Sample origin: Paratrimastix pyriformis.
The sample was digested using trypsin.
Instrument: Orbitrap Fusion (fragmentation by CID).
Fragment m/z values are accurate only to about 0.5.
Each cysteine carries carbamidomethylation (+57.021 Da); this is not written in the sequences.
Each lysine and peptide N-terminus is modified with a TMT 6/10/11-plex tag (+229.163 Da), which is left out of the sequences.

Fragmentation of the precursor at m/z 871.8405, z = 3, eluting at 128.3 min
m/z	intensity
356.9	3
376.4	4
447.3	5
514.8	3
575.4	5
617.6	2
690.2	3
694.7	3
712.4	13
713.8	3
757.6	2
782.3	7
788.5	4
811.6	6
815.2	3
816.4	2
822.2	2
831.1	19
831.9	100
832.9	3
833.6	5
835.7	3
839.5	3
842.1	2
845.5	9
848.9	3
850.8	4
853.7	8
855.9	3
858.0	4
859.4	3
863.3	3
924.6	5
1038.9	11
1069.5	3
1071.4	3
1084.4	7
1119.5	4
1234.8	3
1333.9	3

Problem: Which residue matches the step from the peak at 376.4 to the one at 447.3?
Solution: The distance between the peaks is 70.9, which fits the residue mass of alanine (A), 71.0.

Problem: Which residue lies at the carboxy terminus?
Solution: K = lysine.

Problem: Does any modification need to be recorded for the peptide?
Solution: Nope.

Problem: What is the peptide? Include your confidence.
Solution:
* ENPIVAANPVVINELVHQAK: almost certain

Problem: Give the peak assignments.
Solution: 356.9 y4 2+, 376.4 y1, 447.3 y2, 575.4 y3, 712.4 y4, 782.3 b5, 788.5 y12 2+, 811.6 y5, 845.5 y13 2+ or b14 2+, 1038.9 b8, 1071.4 y18 2+, 1084.4 b18 2+, 1234.8 b10, 1333.9 b11

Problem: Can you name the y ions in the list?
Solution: y1, y2, y3, y4, y5, y12 and y18.

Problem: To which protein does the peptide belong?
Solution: phosphoglycerate mutase (2,3-diphosphoglycerate-independent) (iPGM, A0SNX3), residues 37 to 56.

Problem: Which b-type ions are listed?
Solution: b5, b8, b10, b11 and b18.

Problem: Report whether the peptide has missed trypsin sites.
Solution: There are none.